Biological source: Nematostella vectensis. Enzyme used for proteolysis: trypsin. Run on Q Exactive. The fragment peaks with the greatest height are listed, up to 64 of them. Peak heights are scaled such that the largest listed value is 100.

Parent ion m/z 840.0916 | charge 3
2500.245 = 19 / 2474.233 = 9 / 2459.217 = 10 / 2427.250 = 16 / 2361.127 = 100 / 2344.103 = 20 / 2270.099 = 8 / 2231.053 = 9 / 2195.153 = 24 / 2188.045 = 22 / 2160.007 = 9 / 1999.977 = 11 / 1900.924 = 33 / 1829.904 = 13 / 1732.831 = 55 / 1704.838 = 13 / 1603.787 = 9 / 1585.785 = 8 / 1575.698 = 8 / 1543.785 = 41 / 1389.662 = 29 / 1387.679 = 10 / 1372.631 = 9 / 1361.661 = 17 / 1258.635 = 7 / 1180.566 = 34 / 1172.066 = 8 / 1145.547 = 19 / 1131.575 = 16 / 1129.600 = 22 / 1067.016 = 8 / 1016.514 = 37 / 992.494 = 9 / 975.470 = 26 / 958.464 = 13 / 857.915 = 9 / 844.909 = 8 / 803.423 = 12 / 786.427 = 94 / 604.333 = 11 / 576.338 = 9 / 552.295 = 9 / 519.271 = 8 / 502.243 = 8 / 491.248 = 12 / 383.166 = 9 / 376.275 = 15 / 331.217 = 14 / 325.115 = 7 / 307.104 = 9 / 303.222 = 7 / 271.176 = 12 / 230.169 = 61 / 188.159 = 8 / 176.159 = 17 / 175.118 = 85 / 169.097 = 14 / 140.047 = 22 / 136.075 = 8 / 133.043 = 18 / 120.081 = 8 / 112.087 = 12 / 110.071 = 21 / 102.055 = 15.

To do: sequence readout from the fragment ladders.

The precursor's neutral mass is 2517.253 Da, given m/z 840.0916 and charge 3+.

The y ladder begins at 19.018 (water plus a proton) and is read from the C-terminus:
y1 175.118: +156.100 = R
y? 519.271: +344.153 = a gap, not read here
y? 786.427: +267.156 = a gap, not read here
y? 1016.514: +230.087 = a mass that would fit E + T
y? 1129.600: +113.086 = L/I
y? 1258.635: +129.035 = E
y? 1387.679: +129.044 = E
y? 1543.785: +156.106 = R
y? 2188.045: +644.260 = a gap, not read here
Step from the final y ion to the whole peptide (MH+): 330.22 = T with the terminal +229.16

b series (read from the N-terminus; start 1.007, a proton):
b1 331.217: +330.210 = T with the terminal +229.16
b2 491.248: +160.031 = C(+57.02)
b3 604.333: +113.085 = L/I
b5 803.423: +199.090 = a mass that would fit A + Q
b7 975.470: +172.047 = a mass that would fit D + G
b8 1131.575: +156.105 = R
b10 1389.662: +258.087 = a gap consistent with E + E
b12 1603.787: +214.125 = a mass that would fit L/I + T
b13 1732.831: +129.044 = E
b15 1900.924: +168.093 = a mass that would fit A + P
b16 1999.977: +99.053 = V
b17 2160.007: +160.030 = C(+57.02)
b18 2231.053: +71.046 = A
From the last b ion up to MH+ less water: 269.20 = a mass that would fit L/I + R

Across the two ladders, b 1603.787 to the complement of y 1016.514: 101.03 = T
Across the two ladders, b 2231.053 to the complement of y 175.118: 113.10 = L/I

Result: (+229.16)-TC(+57.02)L[199.090 Da][172.047 Da]REELTE[168.093 Da]VC(+57.02)ALR, incomplete where a mass is shown. L stands for leucine or isoleucine, which have the same mass.

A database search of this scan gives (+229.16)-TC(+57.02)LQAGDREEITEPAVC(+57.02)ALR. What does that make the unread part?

199.090: QA, 199.096 by calculation
172.047: GD, 172.048 by calculation
168.093: PA, 168.090 by calculation
The peptide's calculated mass is 2517.252 Da.

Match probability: 0.99
Fragment ions: y7 786.427, y1 175.118, tag ion 230.169, b13 1732.831, y13 1543.785, y9 1016.514, b15 1900.924, b10 1389.662, b7 975.470, y19 2188.045, y10 1129.600, imm(C(cam)) 133.043, a10 1361.661, b8 1131.575, imm(E) 102.055, b1 331.217, internal-PA 169.097, b14 1829.904, a13 1704.838, imm(R-NH3) 112.087, y2-NH3 271.176, b5 803.423, b2 491.248, b16 1999.977, b3 604.333, y12 1387.679, b12 1603.787, a3 576.338, b17 2160.007, b10-NH3 1372.631, b13-H2O²⁺ 857.915, b18 2231.053, b12-H2O 1585.785, y4 519.271, y4-NH3 502.243, y11 1258.635, a1 303.222